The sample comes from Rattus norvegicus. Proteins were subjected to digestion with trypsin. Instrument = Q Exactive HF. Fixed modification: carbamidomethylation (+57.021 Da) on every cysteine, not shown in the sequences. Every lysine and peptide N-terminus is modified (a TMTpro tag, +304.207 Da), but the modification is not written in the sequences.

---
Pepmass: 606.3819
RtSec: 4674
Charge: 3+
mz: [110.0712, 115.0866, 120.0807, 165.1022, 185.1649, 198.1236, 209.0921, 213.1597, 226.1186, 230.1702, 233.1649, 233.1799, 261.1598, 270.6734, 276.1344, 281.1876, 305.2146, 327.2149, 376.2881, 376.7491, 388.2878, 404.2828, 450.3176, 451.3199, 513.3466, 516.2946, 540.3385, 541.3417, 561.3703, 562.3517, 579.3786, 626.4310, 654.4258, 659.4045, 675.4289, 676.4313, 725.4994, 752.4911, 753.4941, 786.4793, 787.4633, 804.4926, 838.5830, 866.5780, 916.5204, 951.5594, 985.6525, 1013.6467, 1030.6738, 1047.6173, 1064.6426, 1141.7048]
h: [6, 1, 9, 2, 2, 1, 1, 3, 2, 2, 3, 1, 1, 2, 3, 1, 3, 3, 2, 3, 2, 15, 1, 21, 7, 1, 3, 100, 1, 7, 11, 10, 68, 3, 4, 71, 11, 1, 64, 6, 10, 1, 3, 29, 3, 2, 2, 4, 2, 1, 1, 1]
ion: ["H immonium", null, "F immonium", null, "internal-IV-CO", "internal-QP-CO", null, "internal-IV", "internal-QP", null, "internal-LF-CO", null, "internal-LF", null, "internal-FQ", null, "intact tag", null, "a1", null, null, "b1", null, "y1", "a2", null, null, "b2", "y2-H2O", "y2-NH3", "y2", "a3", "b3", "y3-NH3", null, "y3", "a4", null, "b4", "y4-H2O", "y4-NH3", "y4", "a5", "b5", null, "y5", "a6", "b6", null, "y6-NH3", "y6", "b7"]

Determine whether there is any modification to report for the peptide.
No, none to report.

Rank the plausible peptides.
1. VHIVLFQPQK 0.99

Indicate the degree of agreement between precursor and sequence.
With a calculated m/z of 606.3813, the error comes to +1.0 ppm.

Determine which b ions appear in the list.
b1, b2, b3, b4, b5, b6 and b7.

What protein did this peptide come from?
Metabotropic glutamate receptor 3 (Grm3, P31422), residues 823 to 832.